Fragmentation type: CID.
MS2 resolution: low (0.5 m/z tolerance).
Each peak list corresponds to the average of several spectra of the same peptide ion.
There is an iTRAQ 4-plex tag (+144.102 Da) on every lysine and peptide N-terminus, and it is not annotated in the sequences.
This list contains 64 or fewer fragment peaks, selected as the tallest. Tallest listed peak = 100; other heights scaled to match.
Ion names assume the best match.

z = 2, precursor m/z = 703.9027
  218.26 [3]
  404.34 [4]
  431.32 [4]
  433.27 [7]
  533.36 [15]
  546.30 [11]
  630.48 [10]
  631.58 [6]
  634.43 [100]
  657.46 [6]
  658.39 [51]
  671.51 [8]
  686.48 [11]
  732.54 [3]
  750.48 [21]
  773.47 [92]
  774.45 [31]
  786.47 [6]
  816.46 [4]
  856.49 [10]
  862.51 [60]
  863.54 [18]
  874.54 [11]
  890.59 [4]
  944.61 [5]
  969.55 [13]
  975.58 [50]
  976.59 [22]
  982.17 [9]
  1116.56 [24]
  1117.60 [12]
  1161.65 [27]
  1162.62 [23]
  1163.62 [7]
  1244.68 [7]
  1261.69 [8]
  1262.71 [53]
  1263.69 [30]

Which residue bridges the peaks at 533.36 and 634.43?
Gap 101.07: threonine (T), residue mass 101.05.

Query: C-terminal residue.
The residue is lysine (K).

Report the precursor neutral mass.
The expression (m/z − 1.00728) × 2 evaluates to 1405.791 Da.

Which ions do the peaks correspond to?
533.36: y3 +IEK | 634.43: y4 +T | 862.51: y6 +ID | 975.58: y7 +L | 1161.65: y9 +GE | 658.39: b5 | 773.47: b6 +D | 874.54: b7 +T | 1116.56: b9 +IE | 732.54: y5-NH3 | 856.49: b7-H2O | 969.55: b8-H2O | 218.26: a1 | 404.34: a3 | 630.48: a5 | 774.45: b6 isotope | 863.54: y6 isotope | 976.59: y7 isotope | 1117.60: b9 isotope | 1162.62: y9 isotope

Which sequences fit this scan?
TGELIDTIEK - 0.99

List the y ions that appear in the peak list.
y3, y4, y6, y7 and y9.